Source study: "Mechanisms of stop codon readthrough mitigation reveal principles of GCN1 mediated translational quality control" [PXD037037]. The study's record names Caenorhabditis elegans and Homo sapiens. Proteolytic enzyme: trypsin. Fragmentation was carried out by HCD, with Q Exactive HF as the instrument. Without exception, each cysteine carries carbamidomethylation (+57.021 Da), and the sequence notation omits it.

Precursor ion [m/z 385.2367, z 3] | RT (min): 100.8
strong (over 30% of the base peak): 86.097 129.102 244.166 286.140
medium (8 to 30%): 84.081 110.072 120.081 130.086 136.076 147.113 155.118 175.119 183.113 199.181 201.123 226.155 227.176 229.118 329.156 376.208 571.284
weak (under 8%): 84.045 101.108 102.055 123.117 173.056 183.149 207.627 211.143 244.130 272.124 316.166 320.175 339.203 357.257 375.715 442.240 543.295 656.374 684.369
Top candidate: GDRIELLLPK
Confidence: 0.99
Mods: none
Elemental formula: C52H92N14O15
Monoisotopic mass: 1152.6867 Da
Share of listed intensity explained: 63%
Cleavages seen: 7 of 9
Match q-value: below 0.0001
Precursor neutral mass: 1152.688 Da
Residues the ladder does not order: G1-D2
Assigned peaks: 86.097 (imm. L/I), 244.166 (y2), 129.102 (y1-H2O), 199.181 (internal-LL-CO), 147.113 (y1), 84.081 (imm. K-NH3), 571.284 (b5), 227.176 (internal-LL), 130.086 (y1-NH3), 226.155 (y2-H2O), 329.156 (b3), 684.369 (b6), 183.149 (internal-LP-CO), 102.055 (imm. E), 84.045 (imm. E-H2O), 211.143 (internal-LP), 173.056 (b2), 656.374 (a6), 442.240 (b4), 101.108 (imm. K)